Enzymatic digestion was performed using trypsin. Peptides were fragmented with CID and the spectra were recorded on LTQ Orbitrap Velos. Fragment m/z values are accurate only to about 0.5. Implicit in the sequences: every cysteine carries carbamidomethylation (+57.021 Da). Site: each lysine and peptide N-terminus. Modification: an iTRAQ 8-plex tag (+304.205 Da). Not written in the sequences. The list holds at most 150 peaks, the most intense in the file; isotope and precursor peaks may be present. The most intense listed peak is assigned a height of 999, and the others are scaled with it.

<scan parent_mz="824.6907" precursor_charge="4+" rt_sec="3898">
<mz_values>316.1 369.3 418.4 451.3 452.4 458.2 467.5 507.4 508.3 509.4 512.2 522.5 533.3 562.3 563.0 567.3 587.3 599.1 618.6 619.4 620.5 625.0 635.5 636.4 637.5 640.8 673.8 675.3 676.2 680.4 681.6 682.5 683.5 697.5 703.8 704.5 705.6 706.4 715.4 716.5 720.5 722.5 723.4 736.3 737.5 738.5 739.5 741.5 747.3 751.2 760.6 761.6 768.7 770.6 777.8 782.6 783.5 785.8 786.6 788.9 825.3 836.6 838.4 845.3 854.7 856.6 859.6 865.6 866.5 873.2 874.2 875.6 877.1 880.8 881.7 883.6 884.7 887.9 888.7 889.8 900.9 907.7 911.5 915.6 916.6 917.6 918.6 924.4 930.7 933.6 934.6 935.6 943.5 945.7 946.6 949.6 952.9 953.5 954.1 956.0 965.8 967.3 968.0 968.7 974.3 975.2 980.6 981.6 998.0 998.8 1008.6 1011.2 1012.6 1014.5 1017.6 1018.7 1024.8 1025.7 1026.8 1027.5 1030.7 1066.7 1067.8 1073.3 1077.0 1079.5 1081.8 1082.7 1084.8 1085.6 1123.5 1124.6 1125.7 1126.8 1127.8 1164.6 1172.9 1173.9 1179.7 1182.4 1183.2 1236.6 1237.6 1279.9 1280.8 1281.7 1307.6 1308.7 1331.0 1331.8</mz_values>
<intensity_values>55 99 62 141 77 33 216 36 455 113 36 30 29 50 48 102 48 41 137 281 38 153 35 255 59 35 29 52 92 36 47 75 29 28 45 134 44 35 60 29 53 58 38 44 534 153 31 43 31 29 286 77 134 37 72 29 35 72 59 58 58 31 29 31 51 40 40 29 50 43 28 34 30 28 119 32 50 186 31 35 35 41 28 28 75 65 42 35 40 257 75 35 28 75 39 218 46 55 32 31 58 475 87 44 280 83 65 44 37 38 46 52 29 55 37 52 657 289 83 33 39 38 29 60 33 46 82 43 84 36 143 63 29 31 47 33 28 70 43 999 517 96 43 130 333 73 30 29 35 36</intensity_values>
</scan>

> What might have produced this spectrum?
#1 IDM[+15.9949]NLTDLLGELQRDPW[+31.9898]PVTQGK [90%]

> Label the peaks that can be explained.
369.3 is y4^2, 418.4 is b1, 451.3 is y1, 467.5 is y6^2, 508.3 is y2, 509.4 is y2 M+1, 533.3 is b2, 619.4 is y3-NH3, 620.5 is y3-NH3 M+1, 636.4 is y3, 637.5 is y3 M+1, 680.4 is b3, 737.5 is y4, 738.5 is y4 M+1, 760.6 is y10^2, 768.7 is b11^2, 836.6 is y5, 933.6 is y6, 934.6 is y6 M+1, 967.3 is b14^2, 974.3 is y14^2, 1008.6 is b6, 1024.8 is b15^2, 1123.5 is b7, 1124.6 is b7 M+1, 1182.4 is b17^2, 1236.6 is b8, 1237.6 is b8 M+1

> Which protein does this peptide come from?
Protein transport protein SEC23 (Sec23b, A0A8I5ZKS5, Rattus norvegicus), residues 238 to 260 (shared; other genes: 1).